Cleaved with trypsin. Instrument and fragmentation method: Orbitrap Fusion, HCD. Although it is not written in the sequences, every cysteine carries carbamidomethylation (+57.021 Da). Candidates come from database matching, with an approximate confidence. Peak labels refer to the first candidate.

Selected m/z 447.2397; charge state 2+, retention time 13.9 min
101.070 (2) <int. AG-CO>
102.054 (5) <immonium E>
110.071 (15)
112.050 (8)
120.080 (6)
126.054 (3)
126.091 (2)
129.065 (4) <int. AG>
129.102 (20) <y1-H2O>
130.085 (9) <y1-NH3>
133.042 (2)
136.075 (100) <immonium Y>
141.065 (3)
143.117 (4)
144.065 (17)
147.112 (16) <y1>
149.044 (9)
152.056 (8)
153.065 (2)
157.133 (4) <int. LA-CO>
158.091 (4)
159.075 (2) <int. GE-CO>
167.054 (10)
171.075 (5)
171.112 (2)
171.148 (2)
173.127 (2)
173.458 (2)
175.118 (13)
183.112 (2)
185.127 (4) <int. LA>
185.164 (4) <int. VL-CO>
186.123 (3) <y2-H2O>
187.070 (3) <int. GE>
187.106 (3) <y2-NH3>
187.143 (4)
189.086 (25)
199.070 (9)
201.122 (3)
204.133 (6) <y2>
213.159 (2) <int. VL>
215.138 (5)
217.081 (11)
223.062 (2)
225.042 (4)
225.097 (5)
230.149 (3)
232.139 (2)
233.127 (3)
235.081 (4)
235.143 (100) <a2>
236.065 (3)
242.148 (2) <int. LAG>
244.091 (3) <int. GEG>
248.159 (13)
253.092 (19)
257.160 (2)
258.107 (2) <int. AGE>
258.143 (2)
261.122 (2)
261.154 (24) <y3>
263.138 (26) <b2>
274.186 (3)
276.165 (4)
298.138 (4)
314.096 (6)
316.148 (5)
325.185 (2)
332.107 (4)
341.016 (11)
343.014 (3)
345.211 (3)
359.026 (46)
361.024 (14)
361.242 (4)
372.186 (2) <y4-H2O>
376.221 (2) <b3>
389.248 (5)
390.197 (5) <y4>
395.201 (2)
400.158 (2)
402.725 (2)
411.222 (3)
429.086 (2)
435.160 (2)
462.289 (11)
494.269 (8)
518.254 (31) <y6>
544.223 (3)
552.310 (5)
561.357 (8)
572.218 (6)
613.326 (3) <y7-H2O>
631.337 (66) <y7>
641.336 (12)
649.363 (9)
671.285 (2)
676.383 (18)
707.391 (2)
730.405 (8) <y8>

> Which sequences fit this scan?
* YVLAGEGGK | 0.99

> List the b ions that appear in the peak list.
b2 and b3.

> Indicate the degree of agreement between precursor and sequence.
Error in ppm: -0.7 (calculated m/z 447.2400).

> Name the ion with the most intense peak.
The ion at m/z 235.143 is a2, corresponding to the first 2 residues (YV), charge 1+, minus CO.

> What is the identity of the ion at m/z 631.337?
That's y7 at m/z 631.337, in other words the last 7 residues (LAGEGGK), charge 1+.